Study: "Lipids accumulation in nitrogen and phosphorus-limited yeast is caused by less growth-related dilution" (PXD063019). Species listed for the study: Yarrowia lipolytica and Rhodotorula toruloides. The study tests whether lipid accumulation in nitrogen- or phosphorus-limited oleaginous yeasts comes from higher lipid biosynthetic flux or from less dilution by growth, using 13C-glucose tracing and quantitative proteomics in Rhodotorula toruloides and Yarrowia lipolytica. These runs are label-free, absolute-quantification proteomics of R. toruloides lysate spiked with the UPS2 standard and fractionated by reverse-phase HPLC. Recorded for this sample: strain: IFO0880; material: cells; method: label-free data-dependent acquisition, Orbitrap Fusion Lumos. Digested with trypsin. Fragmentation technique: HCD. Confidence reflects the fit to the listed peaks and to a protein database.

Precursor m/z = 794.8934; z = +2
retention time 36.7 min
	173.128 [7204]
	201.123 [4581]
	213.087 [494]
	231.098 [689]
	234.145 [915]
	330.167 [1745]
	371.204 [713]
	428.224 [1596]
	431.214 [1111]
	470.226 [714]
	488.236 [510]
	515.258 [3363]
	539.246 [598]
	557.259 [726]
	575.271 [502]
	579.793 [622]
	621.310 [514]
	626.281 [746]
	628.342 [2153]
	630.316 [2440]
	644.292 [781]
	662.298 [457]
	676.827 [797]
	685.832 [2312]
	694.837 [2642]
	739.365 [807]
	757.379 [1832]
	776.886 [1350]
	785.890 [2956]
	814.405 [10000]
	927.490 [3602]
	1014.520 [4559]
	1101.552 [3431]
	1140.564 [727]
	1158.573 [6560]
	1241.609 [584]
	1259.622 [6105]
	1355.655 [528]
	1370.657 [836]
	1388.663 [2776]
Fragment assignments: y2 +SK = 234.145, y3 +H = 371.204, y4 +G = 428.224, y5 +S = 515.258, y6 +I = 628.342, y7 +E = 757.379, y8 +G = 814.405, y9 +I = 927.490, y10 +S = 1014.520, y11 +S = 1101.552, y12 +G = 1158.573, y12^2 = 579.793, y13 +T = 1259.622, y13^2 = 630.316, y14 +E = 1388.663, y14^2 = 694.837, b2 +SL = 201.123, b3 +E = 330.167, b4 +T = 431.214, b5 +G = 488.236, b6 +S = 575.271, b7 +S = 662.298, b14 = 1355.655, y7-H2O = 739.365, y12-H2O = 1140.564, y13-H2O = 1241.609, y13-H2O^2 = 621.310, y14-H2O = 1370.657, y14-H2O^2 = 685.832, b5-H2O = 470.226, b6-H2O = 557.259, b7-H2O = 644.292, a2 = 173.128, parent-H2O^2 = 785.890, internal ET-H2O = 213.087, internal ET = 231.098
Candidate sequences: {"SLETGSSIGEISGHSK": "99%"}
Molecular formula: C65H109N19O27
Error: -1.1 ppm
Intensity explained: 96%
Bonds covered: 13 of 15
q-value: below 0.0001
Specificity: one end was not made by the enzyme
Residues the ladder does not order: S1-L2, S15-K16